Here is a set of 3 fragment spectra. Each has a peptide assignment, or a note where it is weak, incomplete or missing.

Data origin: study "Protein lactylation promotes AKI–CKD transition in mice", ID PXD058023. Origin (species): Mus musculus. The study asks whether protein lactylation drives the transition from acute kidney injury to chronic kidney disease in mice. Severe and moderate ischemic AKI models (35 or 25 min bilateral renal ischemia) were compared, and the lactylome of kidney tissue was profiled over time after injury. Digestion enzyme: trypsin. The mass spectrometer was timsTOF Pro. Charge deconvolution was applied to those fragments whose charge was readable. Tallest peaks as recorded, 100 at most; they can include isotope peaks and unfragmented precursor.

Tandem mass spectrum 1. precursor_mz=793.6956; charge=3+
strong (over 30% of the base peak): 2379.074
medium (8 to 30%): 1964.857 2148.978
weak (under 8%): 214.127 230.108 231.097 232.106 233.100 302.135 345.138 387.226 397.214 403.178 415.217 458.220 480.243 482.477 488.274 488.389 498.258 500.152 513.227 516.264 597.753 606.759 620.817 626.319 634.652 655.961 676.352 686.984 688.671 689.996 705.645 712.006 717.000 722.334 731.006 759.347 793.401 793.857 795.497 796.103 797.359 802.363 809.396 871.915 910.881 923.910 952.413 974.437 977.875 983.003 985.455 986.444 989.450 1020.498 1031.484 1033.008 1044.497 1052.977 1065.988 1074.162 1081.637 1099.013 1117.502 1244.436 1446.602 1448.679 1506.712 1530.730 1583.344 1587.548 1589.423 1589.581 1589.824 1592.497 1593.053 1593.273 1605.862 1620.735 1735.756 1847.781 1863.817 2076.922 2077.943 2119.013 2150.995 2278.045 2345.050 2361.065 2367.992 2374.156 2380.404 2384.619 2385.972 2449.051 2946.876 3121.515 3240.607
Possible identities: {"TEAITQDN(deam)GGSHFSWAK(lac)EAEK": 0.40}
Labelled peaks: 676.352 y5, 1020.498 y8 +SWA, 1448.679 y12, 1620.735 y14 +N(deam)G, 1735.756 y15 +D, 1863.817 y16 +Q, 1964.857 y17 +T, 2077.943 y18 +I, 2148.978 y19 +A, 717.000 y19(3+), 231.097 b2 +TE, 302.135 b3 +A, 415.217 b4 +I, 516.264 b5 +T, 759.347 b7 +QD, 606.759 b12(2+), 1446.602 b14 +FS, 458.220 y4-H2O, 230.108 y4-NH3(2+), 1065.988 y19-H2O(2+), 498.258 b5-H2O, 626.319 b6-H2O, 597.753 b12-H2O(2+), 387.226 a4, 488.274 a5, 2379.074 p, 345.138 internal-TQD

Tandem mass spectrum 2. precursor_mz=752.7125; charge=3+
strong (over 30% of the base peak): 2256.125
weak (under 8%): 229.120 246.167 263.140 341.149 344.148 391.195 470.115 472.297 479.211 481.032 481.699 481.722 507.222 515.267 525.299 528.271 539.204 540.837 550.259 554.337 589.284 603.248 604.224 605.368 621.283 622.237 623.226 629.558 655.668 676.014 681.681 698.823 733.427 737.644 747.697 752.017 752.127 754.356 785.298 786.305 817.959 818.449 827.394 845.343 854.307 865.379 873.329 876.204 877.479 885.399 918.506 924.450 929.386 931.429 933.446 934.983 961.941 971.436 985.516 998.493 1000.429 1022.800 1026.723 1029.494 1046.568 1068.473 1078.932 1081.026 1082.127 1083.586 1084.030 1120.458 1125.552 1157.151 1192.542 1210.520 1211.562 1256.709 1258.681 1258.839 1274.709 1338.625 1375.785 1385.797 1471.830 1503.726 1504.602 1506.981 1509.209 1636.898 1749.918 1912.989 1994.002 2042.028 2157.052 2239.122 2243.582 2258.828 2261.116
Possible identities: {"VDEYDYSKPIQGQQKK(hib)PF": 0.45, "VDEYDYSKPIQGQQK(hib)KPF": 0.45}
Labelled peaks for the leading candidate: 263.140 y2 +PF, 605.368 y4 +KK(hib), 733.427 y5 +Q, 918.506 y7 +GQ, 1046.568 y8 +Q, 1256.709 y10 +PI, 1471.830 y12 +SK, 817.959 y13(2+) +Y, 1749.918 y14 +D, 1912.989 y15 +Y, 2042.028 y16 +E, 2157.052 y17 +D, 344.148 b3 +VDE, 622.237 b5 +YD, 785.298 b6 +Y, 1000.429 b8 +SK, 1338.625 b11 +PIQ, 1994.002 b16, 604.224 b5-H2O, 2256.125 p

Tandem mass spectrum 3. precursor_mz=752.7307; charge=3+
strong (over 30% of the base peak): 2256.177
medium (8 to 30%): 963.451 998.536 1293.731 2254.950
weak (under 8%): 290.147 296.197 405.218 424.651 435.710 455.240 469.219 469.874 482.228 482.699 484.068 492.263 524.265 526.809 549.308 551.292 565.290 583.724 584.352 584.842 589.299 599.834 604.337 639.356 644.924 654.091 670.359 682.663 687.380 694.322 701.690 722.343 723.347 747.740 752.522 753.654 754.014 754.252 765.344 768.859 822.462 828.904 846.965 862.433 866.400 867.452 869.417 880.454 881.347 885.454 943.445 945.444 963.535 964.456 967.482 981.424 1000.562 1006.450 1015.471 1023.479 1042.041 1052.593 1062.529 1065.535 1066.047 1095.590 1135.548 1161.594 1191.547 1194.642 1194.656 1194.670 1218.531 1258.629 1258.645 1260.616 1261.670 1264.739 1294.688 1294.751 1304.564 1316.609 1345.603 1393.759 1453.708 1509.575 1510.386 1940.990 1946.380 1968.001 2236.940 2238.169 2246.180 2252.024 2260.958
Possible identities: {"KFGK(lac)HGGTIPVVPTAEFQDR": 0.20, "K(lac)FGKHGGTIPVVPTAEFQDR": 0.15}
Labelled peaks for the leading candidate: 290.147 y2 +DR, 694.322 y5 +EFQ, 765.344 y6 +A, 866.400 y7 +T, 963.451 y8 +P, 482.228 y8(2+), 1062.529 y9 +V, 1161.594 y10 +V, 1258.645 y11 +P, 862.433 y16(2+), 670.359 b5, 885.454 b8 +GGT, 998.536 b9 +I, 1095.590 b10 +P, 1194.656 b11 +V, 1293.731 b12 +V, 945.444 y8-H2O, 867.452 b8-H2O, 687.380 b13-NH3(2+), 2256.177 p, 296.197 internal-PVV, 964.456 y8 iso1